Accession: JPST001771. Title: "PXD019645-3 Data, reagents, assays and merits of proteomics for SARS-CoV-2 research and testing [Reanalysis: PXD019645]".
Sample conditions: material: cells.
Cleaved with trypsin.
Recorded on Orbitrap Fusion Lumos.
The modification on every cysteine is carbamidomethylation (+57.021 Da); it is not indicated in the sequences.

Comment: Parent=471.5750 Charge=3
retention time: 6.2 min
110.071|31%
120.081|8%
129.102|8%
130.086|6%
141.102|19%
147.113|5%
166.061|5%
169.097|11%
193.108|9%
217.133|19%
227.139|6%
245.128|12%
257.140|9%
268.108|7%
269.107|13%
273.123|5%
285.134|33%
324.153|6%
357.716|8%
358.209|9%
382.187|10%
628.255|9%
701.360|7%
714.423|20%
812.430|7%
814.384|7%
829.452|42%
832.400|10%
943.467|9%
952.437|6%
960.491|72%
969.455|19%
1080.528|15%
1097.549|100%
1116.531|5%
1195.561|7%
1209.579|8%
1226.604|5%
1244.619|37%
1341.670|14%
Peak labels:
y1 +K: 147.113
y3 +PN: 358.209
y6 +SLR: 714.423
y6++: 357.716
y7 +D: 829.452
y8 +M: 960.491
y9 +H: 1097.549
y10 +F: 1244.619
y11 +P: 1341.670
b2 +AP: 169.097
y1-H2O: 129.102
y1-NH3: 130.086
y7-NH3: 812.430
y8-NH3: 943.467
y9-NH3: 1080.528
y10-H2O: 1226.604
a2: 141.102
PF-CO internal: 217.133
PF internal: 245.128
FH-CO internal: 257.140
HM internal: 269.107
FH internal: 285.134
PFH internal: 382.187
PFHMD internal: 628.255
imm(H): 110.071
imm(F): 120.081
Sequence: APFHMDSLRPNK [firm]
PTMs: none; Calculated mass: 1411.7031 Da; Mass error: +0.1 ppm; Matched intensity: 84%; Bond coverage: 8 of 11; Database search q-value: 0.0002; Measured neutral mass: 1411.703 Da; Residues the ladder does not order: S7-R9, P10-N11